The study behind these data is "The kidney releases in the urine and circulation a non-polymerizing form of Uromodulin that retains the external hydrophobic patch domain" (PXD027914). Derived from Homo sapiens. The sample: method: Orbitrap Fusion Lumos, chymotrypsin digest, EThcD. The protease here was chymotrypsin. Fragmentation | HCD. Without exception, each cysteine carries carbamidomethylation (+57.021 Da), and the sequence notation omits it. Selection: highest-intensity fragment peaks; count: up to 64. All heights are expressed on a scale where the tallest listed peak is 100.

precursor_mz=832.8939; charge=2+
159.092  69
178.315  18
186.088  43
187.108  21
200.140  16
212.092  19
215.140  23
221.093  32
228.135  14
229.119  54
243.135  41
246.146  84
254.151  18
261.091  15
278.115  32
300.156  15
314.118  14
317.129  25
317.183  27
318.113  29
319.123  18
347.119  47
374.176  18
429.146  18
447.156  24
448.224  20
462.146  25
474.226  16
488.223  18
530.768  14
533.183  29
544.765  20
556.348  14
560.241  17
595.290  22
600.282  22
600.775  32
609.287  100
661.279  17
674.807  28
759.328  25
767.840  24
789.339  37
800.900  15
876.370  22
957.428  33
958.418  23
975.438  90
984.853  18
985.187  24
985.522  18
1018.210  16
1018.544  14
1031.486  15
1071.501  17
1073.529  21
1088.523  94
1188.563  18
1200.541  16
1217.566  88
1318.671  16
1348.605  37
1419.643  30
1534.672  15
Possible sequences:
1. WCDAKQSVIEMANL	firm
Modified residues: only the fixed ones | Formula: C71H113N19O23S2 | Share of listed intensity explained: 73% | Backbone bonds with an ion: 11 of 13 | Source protein: Pro-epidermal growth factor (EGF, P01133) | Species: Homo sapiens | Residues the ladder does not order: W1-C2, N13-L14
Identified fragments: 246.146 [y2], 317.183 [y3], 448.224 [y4], 1318.671 [y12], 347.119 [b2], 462.146 [b3], 533.183 [b4], 661.279 [b5], 789.339 [b6], 876.370 [b7], 975.438 [b8], 488.223 [b8++], 1088.523 [b9], 544.765 [b9++], 1217.566 [b10], 609.287 [b10++], 1348.605 [b11], 674.807 [b11++], 1419.643 [b12], 228.135 [y2-H2O], 229.119 [y2-NH3], 300.156 [y3-NH3], 560.241 [y5-NH3], 957.428 [b8-H2O], 958.418 [b8-NH3], 1071.501 [b9-NH3], 1200.541 [b10-NH3], 600.282 [b10-H2O++], 600.775 [b10-NH3++], 319.123 [a2], 186.088 [internal AN], 187.108 [internal SV], 200.140 [internal AK], 215.140 [internal IE-CO], 243.135 [internal IE], 261.091 [internal EM], 317.129 [internal MAN], 374.176 [internal IEM], 159.092 [W immonium]